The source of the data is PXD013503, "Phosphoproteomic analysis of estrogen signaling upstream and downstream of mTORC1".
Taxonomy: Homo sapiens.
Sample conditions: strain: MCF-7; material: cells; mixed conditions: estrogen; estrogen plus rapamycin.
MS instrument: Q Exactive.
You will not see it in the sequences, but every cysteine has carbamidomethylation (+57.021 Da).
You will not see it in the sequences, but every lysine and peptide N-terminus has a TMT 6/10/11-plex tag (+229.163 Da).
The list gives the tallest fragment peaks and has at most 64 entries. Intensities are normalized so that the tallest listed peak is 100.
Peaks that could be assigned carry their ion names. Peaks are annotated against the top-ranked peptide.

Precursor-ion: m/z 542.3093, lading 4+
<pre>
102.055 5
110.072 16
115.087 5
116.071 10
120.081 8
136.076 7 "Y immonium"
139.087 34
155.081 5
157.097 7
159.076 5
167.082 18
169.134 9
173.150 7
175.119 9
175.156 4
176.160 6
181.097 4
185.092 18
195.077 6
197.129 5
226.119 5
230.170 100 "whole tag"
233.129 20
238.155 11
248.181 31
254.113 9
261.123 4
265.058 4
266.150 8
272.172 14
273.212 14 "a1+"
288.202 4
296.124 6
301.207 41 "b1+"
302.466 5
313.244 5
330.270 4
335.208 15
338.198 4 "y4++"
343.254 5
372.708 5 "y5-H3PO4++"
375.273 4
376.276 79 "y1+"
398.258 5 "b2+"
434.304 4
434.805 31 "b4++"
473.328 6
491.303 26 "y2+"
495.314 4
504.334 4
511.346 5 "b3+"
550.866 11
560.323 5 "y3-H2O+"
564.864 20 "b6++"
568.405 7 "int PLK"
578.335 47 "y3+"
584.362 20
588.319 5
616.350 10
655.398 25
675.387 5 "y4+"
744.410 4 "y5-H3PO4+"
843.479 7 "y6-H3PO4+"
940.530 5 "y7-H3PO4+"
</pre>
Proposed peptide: APLKPYPVS(+79.97)PSDK (prob. 98%)
PTMs: phosphorylation on S9
Monoisotopic mass: 2165.2106 Da
Error: -1.2 ppm
Bond coverage: 9 of 12
From protein: Isoleucine--tRNA ligase, cytoplasmic (IARS1, P41252)
Precursor neutral mass: 2165.208 Da
Order taken from the database: P5-Y6, P7-S9